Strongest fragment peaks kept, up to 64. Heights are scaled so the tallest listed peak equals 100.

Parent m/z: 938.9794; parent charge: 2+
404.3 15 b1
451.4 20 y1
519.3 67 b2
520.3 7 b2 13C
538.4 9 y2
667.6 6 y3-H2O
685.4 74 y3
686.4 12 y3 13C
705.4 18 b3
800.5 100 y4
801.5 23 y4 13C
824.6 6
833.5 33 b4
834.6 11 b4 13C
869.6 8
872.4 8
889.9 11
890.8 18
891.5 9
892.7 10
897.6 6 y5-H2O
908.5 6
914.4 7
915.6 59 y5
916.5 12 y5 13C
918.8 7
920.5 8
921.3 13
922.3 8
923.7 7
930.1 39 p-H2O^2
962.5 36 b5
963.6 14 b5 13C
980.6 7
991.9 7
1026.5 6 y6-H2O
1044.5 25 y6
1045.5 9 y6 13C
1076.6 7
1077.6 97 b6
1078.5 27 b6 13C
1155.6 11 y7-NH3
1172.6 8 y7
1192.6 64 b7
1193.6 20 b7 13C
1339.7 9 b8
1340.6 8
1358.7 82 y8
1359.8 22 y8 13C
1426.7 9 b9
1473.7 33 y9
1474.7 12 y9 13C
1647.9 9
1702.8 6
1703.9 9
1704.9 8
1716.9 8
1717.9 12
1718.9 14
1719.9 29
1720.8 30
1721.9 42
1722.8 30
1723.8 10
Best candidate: [TMTpro]-VDWQEN[Deamidated]DFSK[TMTpro]
Chance of being right: 0.98
Modifications: a TMTpro tag on the N-terminus, deamidation on N6 and a TMTpro tag on K10
Calculated monoisotopic mass: 1875.9500 Da
Intensity explained: 73%
Protein match: Acetyl-CoA carboxylase 1 (ACACA, Q13085)
Location: 267-276
Neutral mass: 1875.944 Da

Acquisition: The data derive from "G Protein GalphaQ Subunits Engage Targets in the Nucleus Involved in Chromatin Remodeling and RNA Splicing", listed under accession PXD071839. The sample analysed here came from Homo sapiens. Conditions of this sample: strain: HEK293A; material: cells; extract: streptavidin pulldown of biotinylated proteins; multiplexed conditions: Galphaq(Q209L)-TurboID, Galphaq(wild type)-TurboID, TurboID-CaaX control. Cleaved with trypsin. The instrument in this experiment was Orbitrap Fusion; ions were fragmented by CID. Fragment m/z values are accurate only to about 0.5.